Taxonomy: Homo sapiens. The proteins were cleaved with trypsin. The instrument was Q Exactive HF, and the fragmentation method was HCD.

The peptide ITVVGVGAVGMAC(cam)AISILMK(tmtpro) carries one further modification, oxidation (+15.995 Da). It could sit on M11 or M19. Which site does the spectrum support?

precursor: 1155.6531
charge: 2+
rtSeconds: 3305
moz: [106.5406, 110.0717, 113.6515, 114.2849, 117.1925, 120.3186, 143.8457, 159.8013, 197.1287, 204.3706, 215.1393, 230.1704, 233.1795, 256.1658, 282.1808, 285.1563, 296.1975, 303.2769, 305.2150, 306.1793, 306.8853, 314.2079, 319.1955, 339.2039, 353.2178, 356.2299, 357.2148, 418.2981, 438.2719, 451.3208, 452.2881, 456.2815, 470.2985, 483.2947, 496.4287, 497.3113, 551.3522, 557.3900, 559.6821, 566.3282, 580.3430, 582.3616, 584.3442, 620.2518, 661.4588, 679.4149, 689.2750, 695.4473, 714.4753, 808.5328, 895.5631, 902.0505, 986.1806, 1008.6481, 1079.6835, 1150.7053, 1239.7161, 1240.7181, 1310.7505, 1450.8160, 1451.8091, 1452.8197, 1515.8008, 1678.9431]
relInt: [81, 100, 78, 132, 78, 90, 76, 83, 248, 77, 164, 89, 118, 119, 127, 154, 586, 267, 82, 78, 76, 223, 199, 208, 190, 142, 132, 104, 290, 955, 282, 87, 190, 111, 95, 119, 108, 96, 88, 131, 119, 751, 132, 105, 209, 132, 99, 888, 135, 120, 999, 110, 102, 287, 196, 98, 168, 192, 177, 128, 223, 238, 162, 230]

The site is M11, and the peptide is written ITVVGVGAVGM(ox)AC(cam)AISILMK(tmtpro). Supporting ion data: y2 at 582.3616, y3 at 695.4473 and y5 at 895.5631. Fit: M11, not M19.

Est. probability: 99%
Explained peaks:
y1: 451.32
y2: 582.36
y3: 695.45
y4: 808.53
y5: 895.56
y6: 1008.65
y7: 1079.68
y8: 1239.72
y9: 1310.75
b2: 215.14
b3: 314.21
b5: 470.30
y11-CH4SO: 1450.82
b2-H2O: 197.13
b3-H2O: 296.20
b5-H2O: 452.29
b6-H2O: 551.35
b8-H2O: 679.41
int(VVG): 256.17
int(GVGA): 285.16
int(TVVG): 357.21
tag ion: 305.22
y8 M+1: 1240.72
y11-CH4SO M+1: 1451.81
y11-CH4SO M+2: 1452.82